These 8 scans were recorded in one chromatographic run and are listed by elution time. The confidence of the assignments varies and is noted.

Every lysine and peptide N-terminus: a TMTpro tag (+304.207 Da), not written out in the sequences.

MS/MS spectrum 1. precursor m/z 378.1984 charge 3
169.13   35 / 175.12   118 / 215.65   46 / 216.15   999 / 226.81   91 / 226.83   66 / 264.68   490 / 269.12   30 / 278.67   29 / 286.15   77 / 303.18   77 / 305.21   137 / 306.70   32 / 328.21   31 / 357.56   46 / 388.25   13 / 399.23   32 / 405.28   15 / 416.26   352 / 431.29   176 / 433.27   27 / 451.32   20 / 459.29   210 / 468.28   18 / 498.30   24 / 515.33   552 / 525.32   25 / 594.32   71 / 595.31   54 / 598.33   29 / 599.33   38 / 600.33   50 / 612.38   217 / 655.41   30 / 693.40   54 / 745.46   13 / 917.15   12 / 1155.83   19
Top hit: no peptide assigned
Observed mass: 1131.573 Da

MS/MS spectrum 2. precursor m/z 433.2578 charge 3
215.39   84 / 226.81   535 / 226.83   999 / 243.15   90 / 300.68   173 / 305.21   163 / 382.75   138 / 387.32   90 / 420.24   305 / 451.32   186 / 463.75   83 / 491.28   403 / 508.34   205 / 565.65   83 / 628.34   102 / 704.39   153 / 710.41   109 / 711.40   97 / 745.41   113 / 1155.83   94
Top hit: no peptide assigned
Observed mass: 1296.752 Da

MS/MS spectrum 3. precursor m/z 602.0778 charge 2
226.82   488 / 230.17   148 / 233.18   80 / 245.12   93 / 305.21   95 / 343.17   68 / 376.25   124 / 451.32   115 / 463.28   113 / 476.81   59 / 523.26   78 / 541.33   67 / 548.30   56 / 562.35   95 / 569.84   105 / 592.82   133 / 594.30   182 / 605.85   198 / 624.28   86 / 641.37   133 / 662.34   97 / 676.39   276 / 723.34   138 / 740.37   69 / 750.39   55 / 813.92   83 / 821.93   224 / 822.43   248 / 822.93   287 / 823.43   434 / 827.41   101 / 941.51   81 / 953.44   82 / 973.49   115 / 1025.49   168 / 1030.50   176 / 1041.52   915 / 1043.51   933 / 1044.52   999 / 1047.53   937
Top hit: no peptide assigned
Observed mass: 1202.141 Da

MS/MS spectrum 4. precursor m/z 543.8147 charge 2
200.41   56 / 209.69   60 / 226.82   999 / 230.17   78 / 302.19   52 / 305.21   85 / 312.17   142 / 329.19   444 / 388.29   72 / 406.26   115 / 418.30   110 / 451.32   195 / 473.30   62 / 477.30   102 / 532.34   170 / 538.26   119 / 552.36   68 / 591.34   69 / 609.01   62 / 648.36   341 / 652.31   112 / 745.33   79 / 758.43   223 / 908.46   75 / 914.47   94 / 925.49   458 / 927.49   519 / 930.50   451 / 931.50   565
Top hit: unassigned
Observed mass: 1085.615 Da

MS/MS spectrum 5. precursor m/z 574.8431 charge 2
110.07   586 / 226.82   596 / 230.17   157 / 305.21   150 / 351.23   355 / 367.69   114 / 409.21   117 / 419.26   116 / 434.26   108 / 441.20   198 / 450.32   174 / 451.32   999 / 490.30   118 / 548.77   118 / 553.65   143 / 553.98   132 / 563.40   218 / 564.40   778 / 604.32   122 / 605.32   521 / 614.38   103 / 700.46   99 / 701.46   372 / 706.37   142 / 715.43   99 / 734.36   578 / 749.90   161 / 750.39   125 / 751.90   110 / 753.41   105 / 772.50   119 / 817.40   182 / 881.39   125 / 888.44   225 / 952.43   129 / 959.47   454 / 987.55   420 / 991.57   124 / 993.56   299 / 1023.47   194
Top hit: no reliable match
Observed mass: 1147.672 Da

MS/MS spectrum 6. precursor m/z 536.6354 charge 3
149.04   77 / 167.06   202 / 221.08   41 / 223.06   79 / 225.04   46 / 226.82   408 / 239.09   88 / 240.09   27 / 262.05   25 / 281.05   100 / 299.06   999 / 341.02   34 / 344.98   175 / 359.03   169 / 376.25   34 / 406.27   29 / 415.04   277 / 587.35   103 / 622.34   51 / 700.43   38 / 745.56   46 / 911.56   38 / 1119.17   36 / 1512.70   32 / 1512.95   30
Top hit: TSETNALGLELR
Estimated confidence: fairly confident
Alternatives: nothing close
Theoretical neutral mass: 1606.8851 Da
Bonds covered: 4 of 11
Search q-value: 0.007
Observed mass: 1606.884 Da
Residues the ladder does not order: S2-E3, T4-A6, G8-R12
Peaks accounted for: y5 at 587.35 | y6 at 700.43 | b1 at 406.27 | b3 at 622.34

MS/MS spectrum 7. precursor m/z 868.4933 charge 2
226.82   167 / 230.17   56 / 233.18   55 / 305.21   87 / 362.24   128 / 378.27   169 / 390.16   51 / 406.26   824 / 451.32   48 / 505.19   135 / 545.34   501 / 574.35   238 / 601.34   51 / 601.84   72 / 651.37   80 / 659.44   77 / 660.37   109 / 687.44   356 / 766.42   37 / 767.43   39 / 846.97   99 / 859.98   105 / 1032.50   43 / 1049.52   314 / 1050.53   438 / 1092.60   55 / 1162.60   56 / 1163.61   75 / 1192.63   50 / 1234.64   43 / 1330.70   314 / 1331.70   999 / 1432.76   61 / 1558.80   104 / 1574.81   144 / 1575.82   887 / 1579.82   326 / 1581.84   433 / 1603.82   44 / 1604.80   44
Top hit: no reliable match
Observed mass: 1734.972 Da

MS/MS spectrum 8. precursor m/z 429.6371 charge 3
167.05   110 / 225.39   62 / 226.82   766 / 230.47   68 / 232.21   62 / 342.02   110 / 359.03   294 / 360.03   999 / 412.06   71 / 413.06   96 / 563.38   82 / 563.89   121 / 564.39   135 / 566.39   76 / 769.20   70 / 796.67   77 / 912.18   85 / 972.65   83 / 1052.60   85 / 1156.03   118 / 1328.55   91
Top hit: unknown
Observed mass: 1285.889 Da

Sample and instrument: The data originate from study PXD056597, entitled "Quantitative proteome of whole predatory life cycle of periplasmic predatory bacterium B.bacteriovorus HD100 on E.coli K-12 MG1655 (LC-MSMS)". Species of origin: Bdellovibrio bacteriovorus HD100. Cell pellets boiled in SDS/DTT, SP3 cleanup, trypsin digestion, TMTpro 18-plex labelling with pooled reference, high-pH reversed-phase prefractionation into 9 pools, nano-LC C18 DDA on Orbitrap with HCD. The proteins underwent trypsin digestion. MS/MS acquired on Orbitrap Fusion Lumos.